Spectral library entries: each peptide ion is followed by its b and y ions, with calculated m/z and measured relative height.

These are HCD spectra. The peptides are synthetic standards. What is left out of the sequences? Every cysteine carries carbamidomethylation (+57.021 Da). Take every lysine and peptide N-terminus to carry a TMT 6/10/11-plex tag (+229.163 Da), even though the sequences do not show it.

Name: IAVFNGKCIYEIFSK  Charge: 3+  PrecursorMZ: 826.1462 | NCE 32
343.2543 / 65 (b1)
376.2757 / 96 (y1)
414.2914 / 45 (b2)
463.3078 / 48 (y2)
513.3598 / 54 (b3)
594.8789 / 24 (b7 2+)
610.3762 / 43 (y3)
660.4282 / 17 (b4)
674.8942 / 43 (b8 2+)
723.4603 / 31 (y4)
731.4362 / 73 (b9 2+)
774.4711 / 17 (b5)
812.9679 / 57 (b10 2+)
851.9838 / 29 (y10 2+)
852.5028 / 71 (y5)
877.4892 / 91 (b11 2+)
909.0052 / 37 (y11 2+)
934.0312 / 70 (b12 2+)
982.5394 / 74 (y12 2+)
1007.5654 / 22 (b13 2+)
1015.5662 / 50 (y6)
1032.0736 / 26 (y13 2+)
1067.5922 / 100 (y14 2+)
1288.6809 / 17 (y8)

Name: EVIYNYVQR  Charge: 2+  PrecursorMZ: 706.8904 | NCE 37
175.1190 / 45 (y1)
303.1775 / 9 (y2)
359.2128 / 55 (b1)
402.2459 / 5 (y3)
458.2812 / 53 (b2)
565.3093 / 9 (y4)
571.3653 / 68 (b3)
679.3522 / 11 (y5)
734.4286 / 48 (b4)
842.4155 / 29 (y6)
848.4716 / 100 (b5)
955.4996 / 30 (y7)
1011.5349 / 38 (b6)
1054.5680 / 41 (y8)
1110.6033 / 10 (b7)
1238.6619 / 12 (b8)

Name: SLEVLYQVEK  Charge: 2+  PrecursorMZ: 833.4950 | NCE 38
317.2022 / 41 (b1)
376.2757 / 53 (y1)
430.2863 / 23 (b2)
505.3183 / 35 (y2)
559.3289 / 100 (b3)
604.3867 / 30 (y3)
658.3973 / 70 (b4)
732.4453 / 25 (y4)
771.4814 / 57 (b5)
895.5087 / 31 (y5)
934.5447 / 24 (b6)
1008.5927 / 19 (y6)
1062.6033 / 18 (b7)
1107.6611 / 8 (y7)
1161.6716 / 7 (b8)
1236.7037 / 5 (y8)
1290.7142 / 3 (b9)
1349.7878 / 3 (y9)

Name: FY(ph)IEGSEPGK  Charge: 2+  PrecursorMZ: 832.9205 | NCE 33
376.2757 / 15 (y1)
377.2386 / 22 (b1)
433.2972 / 5 (y2)
530.3500 / 100 (y3)
620.2683 / 17 (b2)
659.3926 / 8 (y4)
733.3524 / 11 (b3)
746.4246 / 5 (y5)
803.4460 / 22 (y6)
862.3950 / 17 (b4)
919.4164 / 4 (b5)
932.4886 / 10 (y7)
1006.4484 / 2 (b6)
1045.5728 / 5 (y8)
1135.4910 / 19 (b7)
1288.6024 / 4 (y9)
1289.5653 / 3 (b9)

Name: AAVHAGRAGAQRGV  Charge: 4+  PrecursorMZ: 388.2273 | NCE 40
118.0863 / 3 (y1)
175.1077 / 4 (y2)
301.2073 / 55 (b1)
304.6895 / 6 (b4 2+)
331.2088 / 3 (y3)
340.2081 / 1 (b5 2+)
360.5321 / 4 (y11 3+)
368.7188 / 1 (b6 2+)
372.2444 / 100 (b2)
436.2465 / 7 (y9 2+)
459.2674 / 4 (y4)
471.3128 / 37 (b3)
471.7650 / 32 (y10 2+)
530.3045 / 3 (y5)
540.2945 / 7 (y11 2+)
587.3260 / 9 (y6)
658.3631 / 11 (y7)

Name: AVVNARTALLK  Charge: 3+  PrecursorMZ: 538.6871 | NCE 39
301.2073 / 59 (b1)
376.2757 / 100 (y1)
400.2757 / 89 (b2)
420.7663 / 20 (b6 2+)
471.2901 / 3 (b7 2+)
489.3598 / 74 (y2)
499.3441 / 61 (b3)
501.3371 / 5 (y7 2+)
506.8087 / 10 (b8 2+)
558.3585 / 9 (y8 2+)
563.3507 / 16 (b9 2+)
602.4438 / 40 (y3)
607.8928 / 11 (y9 2+)
613.3871 / 68 (b4)
619.8928 / 12 (b10 2+)
657.4269 / 17 (y10 2+)
673.4810 / 36 (y4)
684.4242 / 37 (b5)
774.5287 / 37 (y5)
1115.7098 / 4 (y8)